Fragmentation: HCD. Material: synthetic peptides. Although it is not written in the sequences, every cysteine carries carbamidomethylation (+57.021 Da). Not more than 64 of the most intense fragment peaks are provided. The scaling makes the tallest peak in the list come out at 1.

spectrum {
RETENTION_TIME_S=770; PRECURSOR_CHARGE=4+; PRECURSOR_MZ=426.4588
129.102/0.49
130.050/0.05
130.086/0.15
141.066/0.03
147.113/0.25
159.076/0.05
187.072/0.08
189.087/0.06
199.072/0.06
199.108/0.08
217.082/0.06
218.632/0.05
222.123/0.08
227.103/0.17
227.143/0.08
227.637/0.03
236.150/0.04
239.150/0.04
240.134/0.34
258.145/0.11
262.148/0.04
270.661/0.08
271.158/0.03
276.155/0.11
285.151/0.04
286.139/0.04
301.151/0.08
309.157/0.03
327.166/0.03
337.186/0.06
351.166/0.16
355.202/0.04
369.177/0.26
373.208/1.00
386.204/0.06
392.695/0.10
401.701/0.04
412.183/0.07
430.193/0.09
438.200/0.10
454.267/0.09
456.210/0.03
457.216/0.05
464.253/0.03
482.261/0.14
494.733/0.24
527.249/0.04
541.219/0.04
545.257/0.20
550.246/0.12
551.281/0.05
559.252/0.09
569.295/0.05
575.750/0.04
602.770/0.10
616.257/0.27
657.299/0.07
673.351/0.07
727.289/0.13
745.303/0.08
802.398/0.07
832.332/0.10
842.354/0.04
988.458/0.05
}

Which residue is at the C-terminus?
The residue is lysine (K).

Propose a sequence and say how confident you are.
QKELSEGEEKGDPEK - 0.99

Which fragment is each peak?
y1-H2O = 129.10 | y1-NH3 = 130.09 | y1 = 147.11 | internal-EG-CO = 159.08 | internal-EG = 187.07 | internal-SE-CO = 189.09 | internal-SE-H2O = 199.07 | internal-PE-CO = 199.11 | internal-SE = 217.08 | internal-PE = 227.10 | b2-H2O = 239.15 | b2-NH3 = 240.13 | y2-H2O = 258.15 | y2 = 276.16 | b5-NH3²⁺ = 285.15 | internal-KGD = 301.15 | y3-H2O = 355.20 | b3-NH3 = 369.18 | y3 = 373.21 | b3 = 386.20 | y7-H2O²⁺ = 392.70 | y7²⁺ = 401.70 | internal-EKGD = 430.19 | y8-H2O²⁺ = 457.22 | b4-NH3 = 482.26 | y9²⁺ = 494.73 | y5-H2O = 527.25 | y5 = 545.26 | y10-H2O²⁺ = 550.25 | y10²⁺ = 559.25 | b5-NH3 = 569.30 | y11²⁺ = 602.77 | b12-NH3²⁺ = 657.30 | y6 = 673.35 | y7 = 802.40 | y9 = 988.46

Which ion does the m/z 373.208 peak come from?
The peak at m/z 373.208 is assigned to y3, which represents the last 3 residues (PEK), charge 1+.